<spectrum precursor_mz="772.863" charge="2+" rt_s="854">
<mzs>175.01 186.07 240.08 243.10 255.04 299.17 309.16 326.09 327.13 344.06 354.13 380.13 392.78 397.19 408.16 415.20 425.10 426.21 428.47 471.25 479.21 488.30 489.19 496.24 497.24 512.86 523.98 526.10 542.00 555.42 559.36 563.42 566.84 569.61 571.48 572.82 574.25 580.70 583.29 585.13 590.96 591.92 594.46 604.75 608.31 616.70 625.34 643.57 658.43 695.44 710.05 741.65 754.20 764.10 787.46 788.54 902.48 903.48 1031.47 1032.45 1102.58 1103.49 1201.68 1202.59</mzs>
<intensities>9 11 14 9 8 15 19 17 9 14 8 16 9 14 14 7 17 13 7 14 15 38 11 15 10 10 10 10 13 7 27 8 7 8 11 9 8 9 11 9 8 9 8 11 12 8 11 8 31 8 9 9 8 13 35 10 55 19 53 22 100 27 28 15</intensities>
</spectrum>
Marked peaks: 186.07 is b(2), 243.10 is b(3), 415.20 is a(5), 471.25 is y(4)-NH3, 488.30 is y(4), 489.19 is y(4) isotope, 496.24 is b(6)-H2O, 559.36 is y(5), 625.34 is b(7)-H2O, 658.43 is y(6), 764.10 is p-H2O^2+, 787.46 is y(7), 788.54 is y(7) isotope, 902.48 is y(8), 903.48 is y(8) isotope, 1031.47 is y(9), 1032.45 is y(9) isotope, 1102.58 is y(10), 1103.49 is y(10) isotope, 1201.68 is y(11), 1202.59 is y(11) isotope
Ranked matches: {"ANGTVAEDEVAPSER": 0.99}
Elemental formula: C62H101N19O27
Intensity explained: 55%
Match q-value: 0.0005
Source protein: cellulase (Ccel_0429, B8I5Z5)
Residues: 148-162
Taxon: Ruminiclostridium cellulolyticum
Measured neutral mass: 1543.711 Da
Termini: one end was not made by the enzyme
Residues the ladder does not order: A1-N2, P12-R15

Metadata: Conditions of this sample: organism: Ruminiclostridium cellulolyticum + Desulfovibrio vulgaris + Methanospirillum hungatei + Methanosaeta concilii; strain: H10 + Hildenborough + JF-1 + GP6; material: cells (quad-culture cell pellet); medium: modified VM medium with 10 g/L cellulose. Digestion enzyme: trypsin. Instrument: LTQ Orbitrap Elite (fragmentation by HCD). Fragment tolerance: 0.5 m/z.